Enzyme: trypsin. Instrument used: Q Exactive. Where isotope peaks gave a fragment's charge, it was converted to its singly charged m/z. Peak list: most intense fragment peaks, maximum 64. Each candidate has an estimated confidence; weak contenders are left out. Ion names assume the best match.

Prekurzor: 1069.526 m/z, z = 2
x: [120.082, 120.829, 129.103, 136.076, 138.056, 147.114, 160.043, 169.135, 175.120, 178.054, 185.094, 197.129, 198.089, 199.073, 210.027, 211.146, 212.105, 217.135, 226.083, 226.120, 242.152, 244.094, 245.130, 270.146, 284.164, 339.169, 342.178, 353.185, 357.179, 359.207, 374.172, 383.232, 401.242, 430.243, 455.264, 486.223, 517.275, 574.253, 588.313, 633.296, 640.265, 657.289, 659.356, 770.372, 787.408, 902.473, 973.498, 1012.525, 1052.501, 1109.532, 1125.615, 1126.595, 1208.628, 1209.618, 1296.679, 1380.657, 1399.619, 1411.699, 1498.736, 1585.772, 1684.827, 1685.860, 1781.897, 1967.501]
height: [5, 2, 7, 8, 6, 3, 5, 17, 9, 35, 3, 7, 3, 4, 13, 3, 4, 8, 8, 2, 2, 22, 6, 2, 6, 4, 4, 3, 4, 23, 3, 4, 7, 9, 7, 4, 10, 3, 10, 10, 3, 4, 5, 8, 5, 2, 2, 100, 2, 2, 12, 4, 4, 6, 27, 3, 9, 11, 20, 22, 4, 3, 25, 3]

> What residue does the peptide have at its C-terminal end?
Arginine, symbol R.

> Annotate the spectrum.
175.120 is y1 | 359.207 is y3 | 430.243 is y4 | 517.275 is y5 | 588.313 is y6 | 659.356 is y7 | 787.408 is y8 | 1012.525 is y10 | 1125.615 is y11 | 1296.679 is y13 | 1411.699 is y14 | 1498.736 is y15 | 1585.772 is y16 | 1684.827 is y17 | 1781.897 is y18 | 244.094 is b2 | 357.179 is b3 | 245.130 is y2-NH3 | 342.178 is y3-NH3 | 770.372 is y8-NH3 | 226.083 is b2-H2O | 339.169 is b3-H2O | 1109.532 is b11-NH3 | 169.135 is int PV-CO | 185.094 is int PS | 197.129 is int PV | 211.146 is int LP | 226.120 is int PQ | 284.164 is int PVS | 486.223 is int PVSSD

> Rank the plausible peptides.
#1 ENLPVSSDGNLPQQAASAPSR - 99%